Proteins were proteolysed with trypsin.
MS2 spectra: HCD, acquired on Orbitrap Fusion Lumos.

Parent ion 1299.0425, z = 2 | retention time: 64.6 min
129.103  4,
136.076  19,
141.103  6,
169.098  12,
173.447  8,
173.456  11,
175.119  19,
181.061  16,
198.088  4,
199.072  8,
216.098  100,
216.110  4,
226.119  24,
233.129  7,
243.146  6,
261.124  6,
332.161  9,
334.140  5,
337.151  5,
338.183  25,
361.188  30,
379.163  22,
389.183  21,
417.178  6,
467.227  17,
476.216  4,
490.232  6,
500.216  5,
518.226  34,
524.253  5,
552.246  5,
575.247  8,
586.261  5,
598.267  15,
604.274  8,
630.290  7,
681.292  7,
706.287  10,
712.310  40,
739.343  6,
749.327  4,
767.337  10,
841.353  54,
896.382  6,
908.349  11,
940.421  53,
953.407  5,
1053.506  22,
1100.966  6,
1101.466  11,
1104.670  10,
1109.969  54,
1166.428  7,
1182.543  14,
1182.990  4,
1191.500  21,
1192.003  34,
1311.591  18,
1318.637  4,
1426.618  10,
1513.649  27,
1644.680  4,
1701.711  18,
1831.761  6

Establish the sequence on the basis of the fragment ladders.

The neutral mass calculated from the precursor m/z 1299.0425 and charge 2+ is 2596.070 Da.

y series, read from the C-terminus, starting from water plus a proton (19.018):
y1 175.119: +156.101 = R
y2 338.183: +163.064 = Y
y3 467.227: +129.044 = E
y4 598.267: +131.040 = M
y5 712.310: +114.043 = N
y6 841.353: +129.043 = E
y7 940.421: +99.068 = V
y8 1053.506: +113.085 = L/I
y9 1182.543: +129.037 = E
y10 1311.591: +129.048 = E
y11 1426.618: +115.027 = D
y12 1513.649: +87.031 = S
y13 1644.680: +131.031 = M
y14 1701.711: +57.031 = G
MH+ minus the last y ion: 895.37 = a gap that this step does not resolve

In the b series, reading runs from the N-terminus and begins at a proton (1.007):
b2 216.098: +215.091 = maybe N + T, or Q + S; order not shown
b3 379.163: +163.065 = Y
b4 476.216: +97.053 = P
b? 604.274: +128.058 = maybe Q, or A + G; order not shown
b? 767.337: +163.063 = Y
b? 896.382: +129.045 = E
b? 953.407: +57.025 = G

Reading, N- to C-terminus: [gap 215.091]YP[gap 128.058]YEGMSDEELVENMEYR (unresolved stretches are given as masses). Each L may be isoleucine.

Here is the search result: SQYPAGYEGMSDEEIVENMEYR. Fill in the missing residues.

215.091 Da is SQ, whose residues add up to 215.091.
128.058 Da is AG, whose residues add up to 128.059.
Its calculated mass is 2596.073 Da, and the precursor gives 2596.070.

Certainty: confident
Fragment ions: 175.119 y1, 338.183 y2, 467.227 y3, 598.267 y4, 712.310 y5, 841.353 y6, 940.421 y7, 1053.506 y8, 1182.543 y9, 1311.591 y10, 1426.618 y11, 1513.649 y12, 1644.680 y13, 1701.711 y14, 1109.969 y19^2+, 1191.500 y20^2+, 216.098 b2, 379.163 b3, 476.216 b4, 604.274 b6, 767.337 b7, 896.382 b8, 953.407 b9, 1100.966 y19-H2O^2+, 1101.466 y19-NH3^2+, 1182.990 y20-NH3^2+, 198.088 b2-H2O, 199.072 b2-NH3, 586.261 b6-H2O, 749.327 b7-H2O, 739.343 a7, 141.103 internal PA-CO, 169.098 internal PA, 226.119 internal PAG, 233.129 internal YP-CO, 261.124 internal YP, 332.161 internal YPA, 389.183 internal QYP, 518.226 internal PAGYE, 575.247 internal PAGYEG, 136.076 imm. Y, 1192.003 y20^2+ M+1